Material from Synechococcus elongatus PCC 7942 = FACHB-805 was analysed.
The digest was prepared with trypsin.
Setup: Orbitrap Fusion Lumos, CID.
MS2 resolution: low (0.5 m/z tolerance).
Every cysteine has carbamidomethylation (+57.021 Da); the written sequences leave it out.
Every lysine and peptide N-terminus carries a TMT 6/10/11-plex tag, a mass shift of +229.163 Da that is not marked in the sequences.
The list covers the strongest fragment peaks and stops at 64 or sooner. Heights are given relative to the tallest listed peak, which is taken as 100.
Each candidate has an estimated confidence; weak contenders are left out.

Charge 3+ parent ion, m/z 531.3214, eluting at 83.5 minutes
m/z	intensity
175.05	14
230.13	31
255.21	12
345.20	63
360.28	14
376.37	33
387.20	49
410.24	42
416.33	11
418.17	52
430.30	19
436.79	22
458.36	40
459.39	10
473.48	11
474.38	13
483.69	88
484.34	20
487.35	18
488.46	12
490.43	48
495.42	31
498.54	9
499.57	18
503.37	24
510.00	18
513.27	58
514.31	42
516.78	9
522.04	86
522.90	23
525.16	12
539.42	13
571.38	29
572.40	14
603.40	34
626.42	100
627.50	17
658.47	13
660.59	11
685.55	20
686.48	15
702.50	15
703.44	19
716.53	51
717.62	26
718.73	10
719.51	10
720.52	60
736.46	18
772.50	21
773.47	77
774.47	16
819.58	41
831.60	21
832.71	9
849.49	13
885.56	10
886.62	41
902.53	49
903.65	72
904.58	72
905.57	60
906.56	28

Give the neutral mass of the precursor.
A neutral mass of 1590.942 Da follows from (m/z − 1.00728) × 3.

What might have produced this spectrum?
- ITYLVM[+15.9949]PIQLR, probability 0.95

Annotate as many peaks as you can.
175.05 → y1
387.20 → y6++
410.24 → b5++
416.33 → y3
436.79 → y7++
483.69 → b6++
626.42 → y5
627.50 → y5 isotope
702.50 → b4-H2O
720.52 → b4
773.47 → y6
774.47 → y6 isotope
819.58 → b5

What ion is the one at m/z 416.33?
The peak at m/z 416.33 is the ion y3, which here means the last 3 residues (QLR), charge 1+.